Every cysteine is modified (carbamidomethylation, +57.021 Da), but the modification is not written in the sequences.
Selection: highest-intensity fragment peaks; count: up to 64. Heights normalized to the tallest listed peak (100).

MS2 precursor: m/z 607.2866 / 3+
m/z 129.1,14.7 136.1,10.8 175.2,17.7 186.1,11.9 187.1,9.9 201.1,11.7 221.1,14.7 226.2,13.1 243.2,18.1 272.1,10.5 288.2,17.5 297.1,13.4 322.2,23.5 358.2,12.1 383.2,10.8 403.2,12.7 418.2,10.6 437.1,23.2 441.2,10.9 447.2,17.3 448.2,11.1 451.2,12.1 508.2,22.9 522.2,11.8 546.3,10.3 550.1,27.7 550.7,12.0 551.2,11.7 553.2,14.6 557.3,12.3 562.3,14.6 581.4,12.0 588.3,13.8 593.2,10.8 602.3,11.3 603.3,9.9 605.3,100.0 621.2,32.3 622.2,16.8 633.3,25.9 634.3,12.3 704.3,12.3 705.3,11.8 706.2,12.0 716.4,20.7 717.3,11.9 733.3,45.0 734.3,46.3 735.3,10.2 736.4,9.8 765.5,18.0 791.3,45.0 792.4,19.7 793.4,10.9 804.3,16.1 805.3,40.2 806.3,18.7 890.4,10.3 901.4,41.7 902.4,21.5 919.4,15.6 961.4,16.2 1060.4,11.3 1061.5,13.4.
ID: CM[+15.9949]EIAIANPAQPGEFR - near certain
Elemental formula: C77H122N22O25S2; Calculated mass: 1818.8393 Da; Precursor mass error: -0.7 ppm; Share of listed intensity explained: 52%; Bonds covered: 13 of 15; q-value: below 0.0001; Protein match: UDP-sulfoquinovose synthase (Tery_0398, Q119G0); Position in protein: 278-293; Species: Trichodesmium erythraeum; Neutral mass: 1818.838 Da
Marked peaks: y1 175.2 | y3 2+ 226.2 | y2 322.2 | b3 437.1 | y3 451.2 | y4 508.2 | a4 522.2 | b4 550.1 | y5-NH3 588.3 | a5 593.2 | y5 605.3 | b5 621.2 | b5 13C 622.2 | a6 706.2 | y6-NH3 or b6-H2O 716.4 | y6 733.3 | b6 734.3 | b6 13C 735.3 | y7 804.3 | b7 805.3 | b7 13C 806.3 | y8 901.4 | y8 13C 902.4 | b8 919.4

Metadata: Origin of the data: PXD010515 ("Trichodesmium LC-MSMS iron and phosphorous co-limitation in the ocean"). Species of origin: Trichodesmium erythraeum IMS101. Experimental condition: strain: IMS101. Digestion enzyme: trypsin. Instrument | Orbitrap Fusion. The fragment scans are low resolution (about ±0.5 m/z).